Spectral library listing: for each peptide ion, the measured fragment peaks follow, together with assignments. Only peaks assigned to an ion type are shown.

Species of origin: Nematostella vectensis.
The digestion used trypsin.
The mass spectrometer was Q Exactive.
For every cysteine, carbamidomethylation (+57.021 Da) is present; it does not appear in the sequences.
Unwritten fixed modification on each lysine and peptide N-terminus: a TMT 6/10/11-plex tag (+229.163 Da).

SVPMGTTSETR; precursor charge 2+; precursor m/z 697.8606
102.055	4 (Imm-E)
112.087	6 (Imm-R-NH3)
158.092	14 (y1-NH3+)
175.119	43 (y1+)
230.170	54 (intact tag)
259.139	11 (y2-NH3+)
276.166	66 (y2+)
289.206	16 (a1+)
317.202	90 (b1+)
388.275	42 (a2+)
398.259	11 (b2-H2O+)
416.270	66 (b2+)
490.230	4 (y9++)
492.239	4 (y4+)
593.286	3 (y5+)
644.362	10 (b4+)
701.383	8 (b5+)
751.357	8 (y7+)
802.432	10 (b6+)
882.397	7 (y8+)
903.478	5 (b7+)
961.440	9 (y9-H2O+)
972.500	3 (b8-H2O+)
979.449	100 (y9+)
990.511	7 (b8+)
1078.517	15 (y10+)
1091.559	5 (a9+)
1101.542	3 (b9-H2O+)
1119.552	14 (b9+)
How sure: almost certain, 99%

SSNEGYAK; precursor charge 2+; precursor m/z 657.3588
136.076	2 (Imm-Y)
230.170	100 (intact tag)
289.207	9 (a1+)
317.202	23 (b1+)
376.240	5 (a2+)
376.275	31 (y1+)
404.234	12 (b2+)
447.312	28 (y2+)
490.282	3 (a3+)
518.277	12 (b3+)
610.375	9 (y3+)
619.323	13 (a4+)
647.318	24 (b4+)
667.396	32 (y4+)
704.340	16 (b5+)
778.428	3 (y5-H2O+)
796.438	7 (y5+)
839.407	16 (a6+)
867.402	27 (b6+)
893.455	2 (y6-NH3+)
910.487	8 (y6+)
938.439	18 (b7+)
997.512	16 (y7+)
How sure: almost certain, 99%

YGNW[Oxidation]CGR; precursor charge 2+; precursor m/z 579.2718
112.087	19 (Imm-R-NH3)
133.043	22 (Imm-C(cam))
136.075	17 (Imm-Y)
157.108	4 (y1-H2O+)
158.092	28 (y1-NH3+)
175.119	45 (y1+)
215.114	11 (y2-NH3+)
230.170	100 (intact tag)
232.140	12 (y2+)
365.238	13 (a1+)
374.145	5 (int. GNW[Oxidation])
375.144	12 (y3-NH3+)
392.170	5 (y3+)
393.233	16 (b1+)
450.255	18 (b2+)
536.302	16 (a3+)
564.297	60 (b3+)
576.233	16 (y4-H2O+)
594.244	6 (y4+)
691.258	6 (y5-NH3+)
738.375	11 (a4+)
748.280	5 (y6-NH3+)
748.359	4 (b4-H2O+)
765.308	27 (y6+)
766.369	26 (b4+)
898.405	12 (a5+)
926.401	8 (b5+)
How sure: highly likely, 90%

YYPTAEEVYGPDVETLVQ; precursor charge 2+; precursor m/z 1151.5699
102.055	11 (Imm-E)
136.075	37 (Imm-Y)
147.076	50 (y1+)
155.081	10 (int. GP)
185.091	5 (int. PD-CO)
187.143	7 (int. TL-CO)
201.087	7 (int. AE)
213.086	64 (int. PD)
215.138	16 (int. TL)
229.117	10 (y2-NH3+)
230.169	20 (intact tag)
246.144	35 (y2+)
259.092	8 (int. EE)
270.107	46 (int. GPD)
312.154	37 (int. PDV)
326.170	10 (int. ETL-H2O)
344.180	6 (int. ETL)
365.238	8 (a1+)
369.175	17 (int. GPDV)
393.232	31 (b1+)
433.170	19 (int. YGPD)
441.197	14 (int. PDVE)
528.228	6 (int. PTAEE)
528.300	11 (a2+)
556.295	65 (b2+)
627.295	5 (int. PTAEEV)
754.395	18 (b4+)
797.432	7 (a5+)
807.421	8 (b5-H2O+)
825.432	22 (b5+)
954.473	47 (b6+)
1055.519	10 (a7+)
1083.516	100 (b7+)
1154.585	10 (a8+)
1182.584	82 (b8+)
1345.645	40 (b9+)
1402.665	23 (b10+)
How sure: almost certain, 99%